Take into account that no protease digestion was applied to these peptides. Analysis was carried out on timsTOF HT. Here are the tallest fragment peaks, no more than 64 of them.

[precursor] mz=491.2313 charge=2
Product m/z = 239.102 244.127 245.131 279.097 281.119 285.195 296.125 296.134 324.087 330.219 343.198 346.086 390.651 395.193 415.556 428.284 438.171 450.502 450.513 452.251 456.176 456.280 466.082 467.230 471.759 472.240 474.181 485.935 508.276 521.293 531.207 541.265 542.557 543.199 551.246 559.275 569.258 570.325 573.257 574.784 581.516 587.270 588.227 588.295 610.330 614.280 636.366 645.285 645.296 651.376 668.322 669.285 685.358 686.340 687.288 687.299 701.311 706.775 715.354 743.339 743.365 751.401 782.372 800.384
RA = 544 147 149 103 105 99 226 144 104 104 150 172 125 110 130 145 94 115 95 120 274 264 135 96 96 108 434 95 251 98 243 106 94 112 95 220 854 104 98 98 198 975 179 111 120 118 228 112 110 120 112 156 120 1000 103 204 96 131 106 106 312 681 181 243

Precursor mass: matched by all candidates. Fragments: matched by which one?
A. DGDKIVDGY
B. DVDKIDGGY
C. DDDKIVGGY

Candidate C. The b and y ions that match come to 3 for A, 5 for B and 12 for C.

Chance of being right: 0.99
Peak assignments:
  239.10 y2
  296.13 y3
  395.19 y4
  508.28 y5
  636.37 y6
  751.40 y7
  346.09 b3
  474.18 b4
  587.27 b5
  686.34 b6
  743.37 b7
  800.38 b8
  456.18 b4-18
  569.26 b5-18
  668.32 b6-18
  782.37 b8-18
  559.28 a5
  456.28 int(DKIV)
  472.24 int(DDKI)